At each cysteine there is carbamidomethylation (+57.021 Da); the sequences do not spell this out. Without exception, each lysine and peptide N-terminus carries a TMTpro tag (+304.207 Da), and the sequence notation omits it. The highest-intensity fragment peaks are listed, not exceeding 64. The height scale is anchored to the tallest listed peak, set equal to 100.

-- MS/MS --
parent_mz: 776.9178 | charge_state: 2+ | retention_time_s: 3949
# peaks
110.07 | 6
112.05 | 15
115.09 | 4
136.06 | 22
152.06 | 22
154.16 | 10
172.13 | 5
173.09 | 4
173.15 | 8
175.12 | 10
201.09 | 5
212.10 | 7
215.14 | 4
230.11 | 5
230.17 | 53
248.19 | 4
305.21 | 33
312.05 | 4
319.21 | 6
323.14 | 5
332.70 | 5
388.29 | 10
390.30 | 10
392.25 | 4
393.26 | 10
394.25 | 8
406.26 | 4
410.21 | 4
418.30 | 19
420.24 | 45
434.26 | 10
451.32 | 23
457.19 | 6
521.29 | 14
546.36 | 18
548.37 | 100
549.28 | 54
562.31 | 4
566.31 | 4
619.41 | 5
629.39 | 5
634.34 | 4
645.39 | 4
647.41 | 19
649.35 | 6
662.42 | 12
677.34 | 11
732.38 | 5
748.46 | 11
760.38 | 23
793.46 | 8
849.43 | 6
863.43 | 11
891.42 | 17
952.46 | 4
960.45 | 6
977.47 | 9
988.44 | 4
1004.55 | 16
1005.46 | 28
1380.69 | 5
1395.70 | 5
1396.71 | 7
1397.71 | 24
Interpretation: DEPNMNPK
Probability correct: 99%
Modified residues: only the fixed ones
Formula: C54[13C]14H111N13[15N]4O21S
Precursor error: -0.1 ppm
Bond coverage: 6 of 7
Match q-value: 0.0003
Stretches of unproven order: P3-N4
Annotation: internal PN = 212.10; intact tag = 305.21; b1 = 420.24; y1 = 451.32; internal PNMN = 457.19; a2 = 521.29; y2 = 548.37; b2 = 549.28; y3-NH3 = 645.39; y3 = 662.42; a4 = 732.38; b4 = 760.38; y4 = 793.46; a5 = 863.43; b5 = 891.42; a6 = 977.47; b6-NH3 = 988.44; y6 = 1004.55; b6 = 1005.46

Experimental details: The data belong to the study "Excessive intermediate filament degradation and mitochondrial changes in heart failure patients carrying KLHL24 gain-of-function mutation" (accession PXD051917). The specimen is from Homo sapiens. Proteins were subjected to digestion with trypsin. Spectra were acquired by HCD fragmentation; the instrument was Orbitrap Exploris 480.